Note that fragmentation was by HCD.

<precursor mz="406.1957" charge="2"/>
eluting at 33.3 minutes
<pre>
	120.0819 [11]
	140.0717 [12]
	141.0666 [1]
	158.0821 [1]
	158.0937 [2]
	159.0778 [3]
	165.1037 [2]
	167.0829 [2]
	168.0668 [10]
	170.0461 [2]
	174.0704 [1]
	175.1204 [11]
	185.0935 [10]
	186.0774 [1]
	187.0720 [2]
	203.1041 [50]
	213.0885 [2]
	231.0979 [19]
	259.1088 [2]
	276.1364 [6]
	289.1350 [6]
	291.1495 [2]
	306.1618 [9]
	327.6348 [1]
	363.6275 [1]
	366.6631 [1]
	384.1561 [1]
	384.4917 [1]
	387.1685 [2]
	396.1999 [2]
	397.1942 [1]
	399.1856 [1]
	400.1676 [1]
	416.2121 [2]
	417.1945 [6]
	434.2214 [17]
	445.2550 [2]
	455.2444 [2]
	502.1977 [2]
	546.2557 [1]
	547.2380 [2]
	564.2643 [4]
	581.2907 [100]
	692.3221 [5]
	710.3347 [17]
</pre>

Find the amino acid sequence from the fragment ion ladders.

The precursor has m/z 406.1957 and charge 2+, which gives a neutral mass of 810.377 Da.

y-ion series, C-terminus onward, starting at 19.018 (water plus a proton):
y1 175.1204: +156.1026 = R
y2 306.1618: +131.0414 = M
y3 434.2214: +128.0596 = Q
y4 581.2907: +147.0693 = F
y5 710.3347: +129.0440 = E
Final y -> MH+: 101.05 = T

Spectrum assigned to TEFQMR (calc. 810.369 Da).

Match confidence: 0.99
Fragment matches: immonium F at 120.0819, y1-NH3 at 158.0937, y1 at 175.1204, a2 at 203.1041, b2-H2O at 213.0885, b2 at 231.0979, int(FQ) at 276.1364, y2-NH3 at 289.1350, y4++ at 291.1495, y2 at 306.1618, precursor-H2O++ at 397.1942, y3-H2O at 416.2121, y3-NH3 at 417.1945, y3 at 434.2214, y4-NH3 at 564.2643, y4 at 581.2907, y5-H2O at 692.3221, y5 at 710.3347